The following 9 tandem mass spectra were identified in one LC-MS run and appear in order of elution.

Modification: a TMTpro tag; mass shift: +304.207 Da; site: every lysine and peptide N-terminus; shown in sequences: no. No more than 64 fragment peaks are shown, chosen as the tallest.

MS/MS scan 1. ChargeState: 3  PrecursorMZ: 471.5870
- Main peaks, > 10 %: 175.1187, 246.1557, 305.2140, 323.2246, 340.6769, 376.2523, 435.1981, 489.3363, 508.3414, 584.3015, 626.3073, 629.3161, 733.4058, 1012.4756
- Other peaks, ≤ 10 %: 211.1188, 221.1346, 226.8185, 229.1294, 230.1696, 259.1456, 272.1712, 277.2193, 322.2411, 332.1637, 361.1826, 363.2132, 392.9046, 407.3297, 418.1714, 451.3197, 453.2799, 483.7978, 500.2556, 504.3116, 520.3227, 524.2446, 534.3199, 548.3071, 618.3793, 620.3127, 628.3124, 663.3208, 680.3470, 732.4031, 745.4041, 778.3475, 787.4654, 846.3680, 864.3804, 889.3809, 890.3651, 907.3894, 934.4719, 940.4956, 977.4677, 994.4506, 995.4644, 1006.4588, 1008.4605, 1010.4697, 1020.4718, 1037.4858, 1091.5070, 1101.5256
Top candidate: ALEDYRDAR
Assignment confidence: 99%
Lower-ranked matches: none
PTMs: only the fixed ones | Calculated monoisotopic mass: 1411.7380 Da
Marked peaks:
  175.12 y1
  229.13 y2-NH3
  246.16 y2
  259.15 y4^2
  305.21 tag ion
  332.16 y5-NH3^2
  340.68 y5^2
  361.18 y3
  376.25 b1
  435.20 int. DYR
  489.34 b2
  500.26 y4-NH3
  584.30 b7^2
  618.38 b3
  663.32 y5-NH3
  680.35 y5
  733.41 b4
  778.35 y6-NH3
  907.39 y7-NH3
  1020.47 y8-NH3

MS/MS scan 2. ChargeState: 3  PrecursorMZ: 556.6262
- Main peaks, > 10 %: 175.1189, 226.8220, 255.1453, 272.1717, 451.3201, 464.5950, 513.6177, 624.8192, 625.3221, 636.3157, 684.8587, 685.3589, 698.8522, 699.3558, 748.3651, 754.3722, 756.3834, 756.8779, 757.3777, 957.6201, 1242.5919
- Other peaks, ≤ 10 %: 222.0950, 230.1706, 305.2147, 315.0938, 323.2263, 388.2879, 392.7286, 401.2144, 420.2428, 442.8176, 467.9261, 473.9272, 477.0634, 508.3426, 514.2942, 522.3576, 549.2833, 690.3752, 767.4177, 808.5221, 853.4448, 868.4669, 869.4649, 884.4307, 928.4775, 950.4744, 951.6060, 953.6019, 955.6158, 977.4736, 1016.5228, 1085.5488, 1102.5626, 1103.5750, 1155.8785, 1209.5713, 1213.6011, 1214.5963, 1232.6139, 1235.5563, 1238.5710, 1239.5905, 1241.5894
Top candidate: DESFTNRLEPR
Assignment confidence: 99%
Lower-ranked matches: none
PTMs: only the fixed ones | Calculated monoisotopic mass: 1666.8599 Da
Marked peaks:
  175.12 y1
  255.15 y2-NH3
  272.17 y2
  305.21 tag ion
  392.73 y6^2
  401.21 y3
  420.24 b1
  514.29 y4
  549.28 b2
  624.82 y10^2
  625.32 b8-H2O^2
  636.32 b3
  698.85 b9^2
  699.36 b9^2 13C
  767.42 y6-NH3
  868.47 y7-NH3
  884.43 b5
  1102.56 y9-NH3
  1103.58 y9-NH3 13C

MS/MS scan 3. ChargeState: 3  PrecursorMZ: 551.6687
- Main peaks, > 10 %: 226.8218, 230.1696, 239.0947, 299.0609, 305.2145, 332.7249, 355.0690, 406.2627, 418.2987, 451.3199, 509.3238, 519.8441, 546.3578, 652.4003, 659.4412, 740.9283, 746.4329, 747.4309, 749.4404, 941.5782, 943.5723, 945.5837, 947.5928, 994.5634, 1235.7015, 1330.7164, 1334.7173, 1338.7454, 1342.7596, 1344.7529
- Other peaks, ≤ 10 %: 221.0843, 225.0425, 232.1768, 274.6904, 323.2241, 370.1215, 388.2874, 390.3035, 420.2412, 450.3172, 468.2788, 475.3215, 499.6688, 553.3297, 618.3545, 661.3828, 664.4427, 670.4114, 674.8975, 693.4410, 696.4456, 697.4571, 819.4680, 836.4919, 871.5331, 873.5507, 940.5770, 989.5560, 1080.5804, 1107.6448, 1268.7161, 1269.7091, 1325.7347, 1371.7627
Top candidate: LGALSAGDKGR
Assignment confidence: 90%
Lower-ranked matches: none
PTMs: only the fixed ones | Calculated monoisotopic mass: 1651.9866 Da
Marked peaks:
  305.21 tag ion
  332.72 y3^2
  390.30 a1
  418.30 b1
  475.32 b2
  546.36 b3
  618.35 y10^2
  659.44 b4
  664.44 y3
  819.47 y5-NH3
  836.49 y5
  989.56 b8
  994.56 y7
  1107.64 y8
  1235.70 y10

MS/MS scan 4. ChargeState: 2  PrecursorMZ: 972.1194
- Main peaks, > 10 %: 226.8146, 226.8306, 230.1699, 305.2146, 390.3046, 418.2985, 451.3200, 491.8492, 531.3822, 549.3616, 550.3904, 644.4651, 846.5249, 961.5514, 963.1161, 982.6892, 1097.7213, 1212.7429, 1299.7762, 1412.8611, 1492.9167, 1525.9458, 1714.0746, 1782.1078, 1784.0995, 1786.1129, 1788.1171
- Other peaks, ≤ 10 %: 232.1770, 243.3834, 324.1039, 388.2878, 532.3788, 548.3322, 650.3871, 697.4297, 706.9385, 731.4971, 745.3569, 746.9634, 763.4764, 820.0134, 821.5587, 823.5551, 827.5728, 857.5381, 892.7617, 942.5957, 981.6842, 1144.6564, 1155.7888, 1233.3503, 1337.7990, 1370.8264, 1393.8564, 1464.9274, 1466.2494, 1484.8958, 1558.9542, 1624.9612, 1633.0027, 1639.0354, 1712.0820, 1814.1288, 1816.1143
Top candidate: IILSDDKVK
Assignment confidence: 99%
Lower-ranked matches: none
PTMs: only the fixed ones | Calculated monoisotopic mass: 1942.2284 Da
Marked peaks:
  305.21 tag ion
  390.30 a1
  418.30 b1
  451.32 y1
  531.38 b2
  532.38 y2-H2O
  548.33 int. DK
  549.36 y4^2
  550.39 y2
  644.47 b3
  650.39 y6^2
  697.43 b7^2
  706.94 y7^2
  731.50 b4
  746.96 b8^2
  763.48 y8^2
  846.52 b5
  961.55 b6
  963.12 prec-H2O^2
  982.69 y3
  1097.72 y4
  1212.74 y5
  1299.78 y6
  1393.86 b7
  1412.86 y7
  1464.93 a8
  1492.92 b8
  1525.95 y8

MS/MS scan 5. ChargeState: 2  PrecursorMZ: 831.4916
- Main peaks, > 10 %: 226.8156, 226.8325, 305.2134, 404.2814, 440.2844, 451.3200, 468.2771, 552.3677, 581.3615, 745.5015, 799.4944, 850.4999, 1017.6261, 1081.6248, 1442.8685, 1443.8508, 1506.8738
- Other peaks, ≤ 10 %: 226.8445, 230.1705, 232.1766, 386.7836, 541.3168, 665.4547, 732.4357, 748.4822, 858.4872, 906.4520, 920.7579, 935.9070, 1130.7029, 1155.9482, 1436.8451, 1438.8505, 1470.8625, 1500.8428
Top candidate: YLPTAM[Oxidation]LTK
Assignment confidence: 99%
Lower-ranked matches: none
PTMs: oxidation on M6 | Calculated monoisotopic mass: 1660.9719 Da
Marked peaks:
  305.21 tag ion
  440.28 a1
  451.32 y1
  468.28 b1
  541.32 y7^2
  552.37 y2
  581.36 b2
  665.45 y3
  799.49 prec-CH4SO^2
  850.50 b5
  1017.63 y7-CH4SO
  1081.62 y7
  1130.70 y8-CH4SO

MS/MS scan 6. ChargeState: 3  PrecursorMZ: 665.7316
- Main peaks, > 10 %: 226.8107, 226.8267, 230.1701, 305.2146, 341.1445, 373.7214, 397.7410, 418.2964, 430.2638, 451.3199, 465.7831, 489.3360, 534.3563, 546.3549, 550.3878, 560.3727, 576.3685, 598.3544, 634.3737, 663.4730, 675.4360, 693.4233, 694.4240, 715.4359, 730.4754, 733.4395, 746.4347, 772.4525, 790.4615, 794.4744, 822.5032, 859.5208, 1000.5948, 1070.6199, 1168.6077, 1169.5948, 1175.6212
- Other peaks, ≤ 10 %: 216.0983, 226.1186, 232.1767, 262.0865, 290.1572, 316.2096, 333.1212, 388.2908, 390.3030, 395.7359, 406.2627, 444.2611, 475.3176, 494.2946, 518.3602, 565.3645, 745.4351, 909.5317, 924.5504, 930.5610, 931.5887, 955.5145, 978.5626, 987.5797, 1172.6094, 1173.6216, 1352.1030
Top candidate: IAAADIAGTLPVM[Oxidation]K
Assignment confidence: 99%
Lower-ranked matches: none
PTMs: oxidation on M13 | Calculated monoisotopic mass: 1994.1731 Da
Marked peaks:
  305.21 tag ion
  390.30 a1
  397.74 y4^2
  418.30 b1
  451.32 y1
  489.34 b2
  534.36 y2-CH4SO
  560.37 b3
  598.35 y2
  730.48 y4-CH4SO
  746.43 b5
  794.47 y4
  859.52 b6
  930.56 b7
  987.58 b8
  1070.62 b9-H2O

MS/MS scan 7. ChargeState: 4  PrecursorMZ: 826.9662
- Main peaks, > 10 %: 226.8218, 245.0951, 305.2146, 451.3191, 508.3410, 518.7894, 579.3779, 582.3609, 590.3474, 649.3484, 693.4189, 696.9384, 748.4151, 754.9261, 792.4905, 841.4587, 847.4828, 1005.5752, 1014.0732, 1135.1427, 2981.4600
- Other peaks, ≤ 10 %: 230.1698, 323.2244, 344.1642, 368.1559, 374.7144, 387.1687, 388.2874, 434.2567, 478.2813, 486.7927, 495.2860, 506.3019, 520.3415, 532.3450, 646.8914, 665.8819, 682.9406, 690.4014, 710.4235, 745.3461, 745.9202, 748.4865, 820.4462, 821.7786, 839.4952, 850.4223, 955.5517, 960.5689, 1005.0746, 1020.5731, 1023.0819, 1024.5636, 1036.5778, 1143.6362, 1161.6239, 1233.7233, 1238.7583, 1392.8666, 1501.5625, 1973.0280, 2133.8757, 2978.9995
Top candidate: ETNVVLKPGMTFTIEPM[Oxidation]VNAGK
Assignment confidence: 99%
Lower-ranked matches: none
PTMs: oxidation on M17 | Calculated monoisotopic mass: 3303.8392 Da
Marked peaks:
  245.10 int. PM[Oxidation]
  305.21 tag ion
  344.16 int. PM[Oxidation]V
  387.17 int. PGMT
  434.26 b1
  451.32 y1
  486.79 y7-CH4SO^2
  508.34 y2
  518.79 y7^2
  579.38 y3
  649.35 b3
  693.42 y4
  696.94 b7^2
  748.42 b4
  792.49 y5
  839.50 b10^2
  847.48 b5
  960.57 b6
  1005.07 b13-H2O^2
  1005.58 b13-H2O^2 13C
  1014.07 b13^2
  1036.58 y7
  1135.14 b15^2
  1392.87 b7

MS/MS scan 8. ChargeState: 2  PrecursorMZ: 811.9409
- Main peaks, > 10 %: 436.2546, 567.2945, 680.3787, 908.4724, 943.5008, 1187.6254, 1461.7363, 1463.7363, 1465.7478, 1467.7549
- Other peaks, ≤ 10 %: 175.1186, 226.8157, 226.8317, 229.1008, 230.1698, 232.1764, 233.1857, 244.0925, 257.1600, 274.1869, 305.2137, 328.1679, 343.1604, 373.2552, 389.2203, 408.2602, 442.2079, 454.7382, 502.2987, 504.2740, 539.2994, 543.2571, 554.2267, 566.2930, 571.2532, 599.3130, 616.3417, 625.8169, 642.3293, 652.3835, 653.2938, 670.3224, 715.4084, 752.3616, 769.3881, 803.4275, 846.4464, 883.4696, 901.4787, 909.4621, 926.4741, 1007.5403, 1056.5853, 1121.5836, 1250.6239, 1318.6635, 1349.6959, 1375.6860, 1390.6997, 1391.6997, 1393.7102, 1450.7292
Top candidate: MMIPMVNEVVR
Assignment confidence: 99%
Lower-ranked matches: none
PTMs: only the fixed ones | Calculated monoisotopic mass: 1621.8679 Da
Marked peaks:
  175.12 y1
  229.10 int. PM
  244.09 int. NE
  257.16 y2-NH3
  274.19 y2
  305.21 tag ion
  328.17 int. PMV
  343.16 int. VNE
  373.26 y3
  408.26 a1
  436.25 b1
  442.21 int. PMVN
  502.30 y4
  539.30 a2
  567.29 b2
  571.25 int. PMVNE
  599.31 y5-NH3
  616.34 y5
  652.38 a3
  670.32 int. PMVNEV
  680.38 b3
  715.41 y6
  803.43 prec-NH3^2
  846.45 y7
  908.47 b5
  926.47 y8-NH3
  943.50 y8
  1007.54 b6
  1056.59 y9
  1121.58 b7
  1187.63 y10
  1250.62 b8
  1349.70 b9

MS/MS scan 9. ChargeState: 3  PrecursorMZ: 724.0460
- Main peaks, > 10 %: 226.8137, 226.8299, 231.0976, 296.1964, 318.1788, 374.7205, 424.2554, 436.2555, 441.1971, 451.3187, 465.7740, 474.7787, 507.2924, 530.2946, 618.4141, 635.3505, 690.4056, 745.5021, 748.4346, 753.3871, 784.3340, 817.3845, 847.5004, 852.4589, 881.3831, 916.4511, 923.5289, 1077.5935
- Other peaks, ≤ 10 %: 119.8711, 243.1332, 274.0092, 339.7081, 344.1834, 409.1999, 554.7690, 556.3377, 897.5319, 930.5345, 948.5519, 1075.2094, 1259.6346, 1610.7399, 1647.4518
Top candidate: MAQLVTELVPTM[Oxidation]DM[Oxidation]VR
Assignment confidence: 99%
Lower-ranked matches: none
PTMs: oxidation on M12 and oxidation on M14 | Calculated monoisotopic mass: 2169.1168 Da
Marked peaks:
  344.18 int. TEL
  409.20 y7-CH4SO^2
  436.26 b1
  441.20 y7^2
  507.29 b2
  635.35 b3
  748.43 b4
  784.33 y6
  817.38 y7-CH4SO
  847.50 b5
  881.38 y7
  916.45 y8-CH4SO
  930.53 b6-H2O
  948.55 b6
  1077.59 b7
  1259.63 y11-CH4SO

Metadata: Peptides were produced with trypsin as the protease. Acquired on Orbitrap Fusion Lumos.